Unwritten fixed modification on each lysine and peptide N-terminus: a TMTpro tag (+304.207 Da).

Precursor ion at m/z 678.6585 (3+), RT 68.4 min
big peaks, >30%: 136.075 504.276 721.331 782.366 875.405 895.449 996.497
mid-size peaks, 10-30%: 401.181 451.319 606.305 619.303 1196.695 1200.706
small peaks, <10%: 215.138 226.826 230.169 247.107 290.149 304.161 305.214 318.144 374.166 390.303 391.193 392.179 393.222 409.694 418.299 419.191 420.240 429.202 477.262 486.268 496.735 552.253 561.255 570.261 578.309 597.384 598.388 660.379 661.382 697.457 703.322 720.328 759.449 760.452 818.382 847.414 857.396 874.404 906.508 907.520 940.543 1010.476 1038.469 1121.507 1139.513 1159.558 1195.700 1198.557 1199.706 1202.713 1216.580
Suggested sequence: DGEDPGYTLYDLSER (0.99)
Calculated mass: 2032.9550 Da | Error: -0.7 ppm | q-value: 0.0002 | Precursor neutral mass: 2032.954 Da | Stretches of unproven order: E14-R15
Ions assigned: y2 = 304.161, y3 = 391.193, y4 = 504.276, y5 = 619.303, y6 = 782.366, y7 = 895.449, y8 = 996.497, y9 = 1159.558, y10 = 1216.580, b1 = 420.240, b2 = 477.262, b3 = 606.305, b4 = 721.331, b5 = 818.382, b6 = 875.405, b7 = 1038.469, b8 = 1139.513, y3-NH3 = 374.166, y4-H2O = 486.268, b4-H2O = 703.322, b6-H2O = 857.396, b8-H2O = 1121.507, a3 = 578.309, a6 = 847.414, a7 = 1010.476, int(TL) = 215.138, int(PGY) = 318.144, int(LYD) = 392.179, int(PGYT) = 419.191, Imm-Y = 136.075, whole tag = 305.214

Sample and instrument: Enzyme: trypsin. Mass spectrometer: Orbitrap Fusion Lumos.